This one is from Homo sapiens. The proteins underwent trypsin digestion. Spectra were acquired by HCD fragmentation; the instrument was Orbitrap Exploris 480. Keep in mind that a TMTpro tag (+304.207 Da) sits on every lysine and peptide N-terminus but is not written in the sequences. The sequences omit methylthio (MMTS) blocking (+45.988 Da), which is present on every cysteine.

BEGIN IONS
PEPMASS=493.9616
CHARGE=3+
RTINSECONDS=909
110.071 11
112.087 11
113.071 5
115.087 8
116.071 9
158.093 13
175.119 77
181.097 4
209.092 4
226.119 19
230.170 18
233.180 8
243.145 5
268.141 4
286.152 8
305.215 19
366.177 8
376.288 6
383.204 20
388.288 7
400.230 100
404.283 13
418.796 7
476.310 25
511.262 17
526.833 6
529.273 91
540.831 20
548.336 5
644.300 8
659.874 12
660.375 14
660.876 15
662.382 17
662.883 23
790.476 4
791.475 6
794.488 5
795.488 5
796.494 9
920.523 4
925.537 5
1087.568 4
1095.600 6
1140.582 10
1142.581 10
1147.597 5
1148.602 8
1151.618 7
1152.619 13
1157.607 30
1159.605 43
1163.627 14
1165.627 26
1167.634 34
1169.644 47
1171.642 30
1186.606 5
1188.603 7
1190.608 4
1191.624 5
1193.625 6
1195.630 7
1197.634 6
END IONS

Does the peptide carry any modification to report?
No.

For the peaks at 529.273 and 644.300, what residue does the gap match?
Spacing 115.027 -> aspartate (D), residue mass 115.027.

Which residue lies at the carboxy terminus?
Arginine (R)

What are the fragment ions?
y1 175.119 | y3 400.230 | y4 529.273 | y5 644.300 | b1 404.283 | b2²⁺ 418.796 | b3²⁺ 476.310 | b4²⁺ 540.831 | y1-NH3 158.093 | y2-NH3 286.152 | y3-NH3 383.204 | y4-H2O 511.262 | a1 376.288 | internal PQ 226.119 | internal KD 548.336 | imm R-NH3 112.087 | cleaved tag 305.215

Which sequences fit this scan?
VKDEPQR (confident)

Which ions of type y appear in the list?
y1, y3, y4 and y5.

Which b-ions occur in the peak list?
b1, b2, b3 and b4.

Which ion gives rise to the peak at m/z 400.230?
The signal at m/z 400.230 is annotated y3: the last 3 residues (PQR), charge 1+.